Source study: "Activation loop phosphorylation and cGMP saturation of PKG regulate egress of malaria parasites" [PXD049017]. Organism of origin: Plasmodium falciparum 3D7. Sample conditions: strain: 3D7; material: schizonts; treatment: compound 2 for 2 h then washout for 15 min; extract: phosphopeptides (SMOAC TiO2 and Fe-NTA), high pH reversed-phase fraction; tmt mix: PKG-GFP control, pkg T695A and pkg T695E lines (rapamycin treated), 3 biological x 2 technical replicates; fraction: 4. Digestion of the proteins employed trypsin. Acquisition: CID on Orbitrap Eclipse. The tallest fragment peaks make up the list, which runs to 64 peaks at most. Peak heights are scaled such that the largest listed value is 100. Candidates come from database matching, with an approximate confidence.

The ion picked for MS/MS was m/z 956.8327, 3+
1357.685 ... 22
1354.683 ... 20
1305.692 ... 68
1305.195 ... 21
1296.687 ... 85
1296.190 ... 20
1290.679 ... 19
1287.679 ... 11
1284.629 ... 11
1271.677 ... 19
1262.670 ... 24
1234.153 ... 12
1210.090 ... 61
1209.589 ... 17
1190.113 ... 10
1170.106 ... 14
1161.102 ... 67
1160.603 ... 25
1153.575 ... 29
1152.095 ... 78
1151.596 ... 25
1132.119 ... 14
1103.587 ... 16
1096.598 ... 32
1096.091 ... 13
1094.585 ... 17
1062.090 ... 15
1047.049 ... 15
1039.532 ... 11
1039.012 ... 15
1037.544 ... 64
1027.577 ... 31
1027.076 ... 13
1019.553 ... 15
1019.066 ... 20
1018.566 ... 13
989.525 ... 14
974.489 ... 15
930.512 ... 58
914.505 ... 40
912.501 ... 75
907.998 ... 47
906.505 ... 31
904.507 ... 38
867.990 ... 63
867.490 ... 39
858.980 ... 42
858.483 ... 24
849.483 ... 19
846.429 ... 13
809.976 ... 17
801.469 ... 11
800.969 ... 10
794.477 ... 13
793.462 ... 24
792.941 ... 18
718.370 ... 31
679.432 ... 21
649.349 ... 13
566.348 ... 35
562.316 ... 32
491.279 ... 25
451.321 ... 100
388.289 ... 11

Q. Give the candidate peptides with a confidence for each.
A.
- [+304.2071]-GEASS[+79.9663]QLNLK[+304.2071]DDENLDK[+304.2071]: 98%

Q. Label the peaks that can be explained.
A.
451.321,y1
491.279,b2
562.316,b3
566.348,y2
649.349,b4
679.432,y3
718.370,b5-H3PO4
792.941,y8++
809.976,b10-H3PO4++
846.429,b6-H3PO4
849.483,y9++
867.490,b11-H3PO4++
867.990,b11-H3PO4++ isotope
904.507,y5-H2O
906.505,y10++
989.525,b13-H3PO4++
1018.566,y12-NH3++
1019.066,y12-NH3++ isotope
1027.076,y12++
1037.544,y6
1160.603,b16-H3PO4++
1161.102,b16-H3PO4++ isotope
1209.589,b16++
1284.629,b9